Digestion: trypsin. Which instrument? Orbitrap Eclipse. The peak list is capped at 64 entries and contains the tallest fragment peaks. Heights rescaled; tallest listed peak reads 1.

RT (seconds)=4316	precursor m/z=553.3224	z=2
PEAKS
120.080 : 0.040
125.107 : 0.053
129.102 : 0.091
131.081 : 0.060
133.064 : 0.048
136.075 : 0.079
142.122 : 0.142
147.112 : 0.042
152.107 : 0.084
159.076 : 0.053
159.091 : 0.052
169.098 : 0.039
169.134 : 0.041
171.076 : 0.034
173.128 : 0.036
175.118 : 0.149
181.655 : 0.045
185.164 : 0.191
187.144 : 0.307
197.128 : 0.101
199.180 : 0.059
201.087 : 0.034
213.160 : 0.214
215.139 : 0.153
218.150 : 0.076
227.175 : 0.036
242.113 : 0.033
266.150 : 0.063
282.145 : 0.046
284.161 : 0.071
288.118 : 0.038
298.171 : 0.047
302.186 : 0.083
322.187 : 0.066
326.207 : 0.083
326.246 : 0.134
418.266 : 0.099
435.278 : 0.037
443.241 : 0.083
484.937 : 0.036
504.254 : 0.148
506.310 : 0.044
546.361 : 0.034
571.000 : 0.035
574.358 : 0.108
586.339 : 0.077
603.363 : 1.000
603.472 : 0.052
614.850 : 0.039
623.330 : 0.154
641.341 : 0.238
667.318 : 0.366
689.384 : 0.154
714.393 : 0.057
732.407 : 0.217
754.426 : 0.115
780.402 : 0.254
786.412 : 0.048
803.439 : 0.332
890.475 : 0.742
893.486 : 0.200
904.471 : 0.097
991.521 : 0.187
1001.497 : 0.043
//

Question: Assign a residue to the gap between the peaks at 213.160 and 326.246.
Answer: With a residue mass of 113.084, leucine or isoleucine (L/I) matches the gap of 113.086.

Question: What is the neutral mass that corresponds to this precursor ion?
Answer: The value is 1104.630 Da, the product of (m/z − 1.00728) and 2.

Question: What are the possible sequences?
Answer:
- VLLLYGSANR, 0.99

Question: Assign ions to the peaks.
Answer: 136.075 = Imm-Y, 175.118 = y1, 185.164 = a2, 213.160 = b2, 326.246 = b3, 504.254 = y5, 667.318 = y6, 780.402 = y7, 893.486 = y8
Probable second peptide in the scan: KWGAPTITNDGVSIAK (3+), giving 147.112 = y1, 218.150 = y2, 418.266 = y4, 443.241 = b4, 574.358 = y6, 641.341 = b6, 689.384 = y7, 754.426 = b7, 904.471 = y9